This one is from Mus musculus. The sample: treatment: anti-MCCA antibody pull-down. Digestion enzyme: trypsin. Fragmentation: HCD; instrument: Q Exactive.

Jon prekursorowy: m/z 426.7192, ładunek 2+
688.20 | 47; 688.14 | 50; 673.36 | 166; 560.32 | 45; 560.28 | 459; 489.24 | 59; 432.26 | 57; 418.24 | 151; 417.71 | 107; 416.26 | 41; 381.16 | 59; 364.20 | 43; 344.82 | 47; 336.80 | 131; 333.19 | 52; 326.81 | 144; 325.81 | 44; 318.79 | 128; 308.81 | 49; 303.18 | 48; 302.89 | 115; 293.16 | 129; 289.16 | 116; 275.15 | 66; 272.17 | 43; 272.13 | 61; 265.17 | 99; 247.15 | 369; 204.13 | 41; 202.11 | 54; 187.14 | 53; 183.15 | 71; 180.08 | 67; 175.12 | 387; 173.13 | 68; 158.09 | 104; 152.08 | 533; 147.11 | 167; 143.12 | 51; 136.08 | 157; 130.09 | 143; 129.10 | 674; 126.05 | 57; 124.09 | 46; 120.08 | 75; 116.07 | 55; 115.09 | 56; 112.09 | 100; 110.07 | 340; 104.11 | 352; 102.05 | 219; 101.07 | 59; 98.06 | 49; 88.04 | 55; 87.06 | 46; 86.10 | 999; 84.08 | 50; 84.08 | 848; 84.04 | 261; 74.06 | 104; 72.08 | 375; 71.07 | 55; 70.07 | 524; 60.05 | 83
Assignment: [Acetyl]-HLAAENR (leaning)
Explained peaks: 84.04 (imm. E-H2O), 86.10 (imm. L/I), 87.06 (imm. N), 102.05 (imm. E), 110.07 (imm. H), 112.09 (imm. R-NH3), 152.08 (a1), 158.09 (y1-NH3), 175.12 (y1), 180.08 (b1), 265.17 (a2), 272.13 (y2-NH3), 275.15 (b2-H2O), 289.16 (y2), 293.16 (b2), 364.20 (b3), 417.71 (precursor-H2O 2+), 489.24 (y4), 560.28 (y5), 673.36 (y6)